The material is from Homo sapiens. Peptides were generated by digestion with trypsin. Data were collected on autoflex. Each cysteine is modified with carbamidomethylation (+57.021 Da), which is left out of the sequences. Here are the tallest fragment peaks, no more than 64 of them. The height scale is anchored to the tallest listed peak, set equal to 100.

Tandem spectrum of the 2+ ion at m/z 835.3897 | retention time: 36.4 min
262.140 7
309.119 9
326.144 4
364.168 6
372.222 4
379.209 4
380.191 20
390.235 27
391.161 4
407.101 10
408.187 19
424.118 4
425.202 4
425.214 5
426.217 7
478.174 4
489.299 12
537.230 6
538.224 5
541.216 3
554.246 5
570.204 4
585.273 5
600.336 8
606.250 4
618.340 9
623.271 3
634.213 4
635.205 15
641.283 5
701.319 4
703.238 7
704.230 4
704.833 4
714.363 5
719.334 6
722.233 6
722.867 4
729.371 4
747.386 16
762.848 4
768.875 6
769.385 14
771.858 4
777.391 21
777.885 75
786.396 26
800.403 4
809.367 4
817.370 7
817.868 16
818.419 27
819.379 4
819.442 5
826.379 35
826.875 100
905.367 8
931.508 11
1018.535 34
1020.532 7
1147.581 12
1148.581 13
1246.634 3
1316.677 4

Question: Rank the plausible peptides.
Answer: QQS[Phospho]VESLAEEVKDK
Confidence in the match: almost certain, 99%
Alternatives: -

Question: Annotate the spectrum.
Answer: p-NH3^2+ 826.88, p-H2O^2+ 826.38, y9 1018.54, y3 390.24, y7 818.42, p-H3PO4^2+ 786.40, y6 747.39, b5-NH3 635.21, y10 isotope 1148.58, y4 489.30, y10 1147.58, y8 931.51, b3-NH3 407.10, y5 618.34, y5-H2O 600.34, b8-H2O 905.37, y2 262.14, b6-NH3 722.23, b6-H3PO4 641.28, b4-H3PO4 425.21, b5-H3PO4 554.25, y6-H2O 729.37, b12^2+ 704.83, y13-NH3^2+ 762.85, b3 424.12, y3-H2O 372.22, y7-H2O 800.40, b5-H2O 634.21, b3-H3PO4 326.14, y11 1246.63

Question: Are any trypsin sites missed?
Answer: Missed cleavage count: 1; located after K12.

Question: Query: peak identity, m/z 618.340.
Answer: m/z 618.340: y5, the last 5 residues (EVKDK), charge 1+.

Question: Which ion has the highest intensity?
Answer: That's p-NH3^2+ at m/z 826.875, in other words the whole peptide after loss of ammonia.

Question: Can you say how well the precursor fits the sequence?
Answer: The calculated m/z equals 835.3877; accordingly, the error equals +2.4 ppm.